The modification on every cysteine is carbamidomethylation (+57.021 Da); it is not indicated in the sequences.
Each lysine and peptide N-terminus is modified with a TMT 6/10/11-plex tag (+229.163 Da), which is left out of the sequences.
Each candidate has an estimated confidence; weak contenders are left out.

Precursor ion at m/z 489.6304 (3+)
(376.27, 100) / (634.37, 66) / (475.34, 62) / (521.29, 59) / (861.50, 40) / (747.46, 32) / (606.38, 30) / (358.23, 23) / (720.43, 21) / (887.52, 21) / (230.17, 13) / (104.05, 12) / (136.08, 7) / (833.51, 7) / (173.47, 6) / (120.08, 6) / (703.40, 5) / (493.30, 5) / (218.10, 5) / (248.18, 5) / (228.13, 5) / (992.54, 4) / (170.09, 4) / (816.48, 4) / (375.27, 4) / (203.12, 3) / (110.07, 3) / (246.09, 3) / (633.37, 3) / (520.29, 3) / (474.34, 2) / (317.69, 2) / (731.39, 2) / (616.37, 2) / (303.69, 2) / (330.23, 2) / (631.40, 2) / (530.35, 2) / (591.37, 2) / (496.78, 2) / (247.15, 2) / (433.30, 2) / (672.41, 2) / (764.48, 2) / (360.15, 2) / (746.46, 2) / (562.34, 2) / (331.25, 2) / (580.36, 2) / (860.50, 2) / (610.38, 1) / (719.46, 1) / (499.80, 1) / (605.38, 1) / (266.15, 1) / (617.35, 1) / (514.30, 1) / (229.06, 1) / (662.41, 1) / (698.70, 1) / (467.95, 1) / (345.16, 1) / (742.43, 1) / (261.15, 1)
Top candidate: QYLLNMVK
Confidence: 99%
Next best: none
PTMs: only the fixed ones | Calculated monoisotopic mass: 1465.8733 Da | Precursor mass error: -2.6 ppm | Share of listed intensity explained: 83% | Cleavages seen: 7 of 7 | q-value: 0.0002 | Protein match: T-complex protein 1 subunit delta (CTHT_0054460, G0SBR0) | Location: 299-306 | Measured neutral mass: 1465.869 Da
Interpreted peaks: 376.27: y1; 475.34: y2; 606.38: y3; 303.69: y3++; 720.43: y4; 833.51: y5; 358.23: b1; 521.29: b2; 634.37: b3; 747.46: b4; 861.50: b5; 992.54: b6; 703.40: y4-NH3; 816.48: y5-NH3; 616.37: b3-H2O; 617.35: b3-NH3; 330.23: a1; 493.30: a2; 719.46: a4; 218.10: int(NM-CO); 228.13: int(LN); 246.09: int(NM); 345.16: int(NMV); 104.05: imm M; 136.08: imm Y; 230.17: intact tag

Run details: The analysed material came from Thermochaetoides thermophila. Experimental condition: strain: CGMCC 3.17990; material: mycelium; medium: CCM medium; time: 3 days growth; temperature: 30, 50 and 55 °C mixed in one TMT set; fraction: 15. Enzymatic digestion was performed using trypsin. These are HCD spectra acquired on Q Exactive Plus.